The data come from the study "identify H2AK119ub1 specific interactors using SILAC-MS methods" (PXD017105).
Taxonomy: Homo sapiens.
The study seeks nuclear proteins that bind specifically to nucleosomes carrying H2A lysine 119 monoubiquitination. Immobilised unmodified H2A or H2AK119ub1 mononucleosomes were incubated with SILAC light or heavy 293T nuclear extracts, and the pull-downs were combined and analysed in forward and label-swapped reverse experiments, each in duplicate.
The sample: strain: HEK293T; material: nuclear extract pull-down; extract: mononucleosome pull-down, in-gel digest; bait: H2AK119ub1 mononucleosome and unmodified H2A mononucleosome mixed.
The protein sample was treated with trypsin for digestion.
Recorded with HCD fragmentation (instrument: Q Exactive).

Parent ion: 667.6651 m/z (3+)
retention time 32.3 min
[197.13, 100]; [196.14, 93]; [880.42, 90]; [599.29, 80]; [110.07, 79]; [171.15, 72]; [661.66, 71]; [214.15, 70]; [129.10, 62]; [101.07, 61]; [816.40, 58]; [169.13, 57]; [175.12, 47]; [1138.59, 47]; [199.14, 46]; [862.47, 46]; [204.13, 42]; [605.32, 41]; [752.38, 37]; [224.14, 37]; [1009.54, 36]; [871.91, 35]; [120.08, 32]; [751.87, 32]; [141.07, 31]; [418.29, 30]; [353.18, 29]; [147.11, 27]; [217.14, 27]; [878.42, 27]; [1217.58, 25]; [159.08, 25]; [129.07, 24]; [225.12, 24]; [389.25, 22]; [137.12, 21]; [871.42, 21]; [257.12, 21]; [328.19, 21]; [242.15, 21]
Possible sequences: {"QLQEERPELSE(+57.02)SELTR": "leaning, 70%", "something else": "doubtful, 30%"}
Measured neutral mass: 1999.973 Da
Fragment annotation: [(175.12, "y1"), (389.25, "y3"), (605.32, "y5"), (878.42, "y7"), (751.87, "y12²⁺"), (816.40, "y13²⁺"), (880.42, "y14²⁺"), (242.15, "b2"), (871.42, "y14-H2O²⁺"), (871.91, "y14-NH3²⁺"), (224.14, "b2-H2O"), (225.12, "b2-NH3"), (353.18, "b3-NH3"), (101.07, "a1"), (214.15, "a2"), (661.66, "precursor-H2O³⁺"), (752.38, "y12²⁺+i")]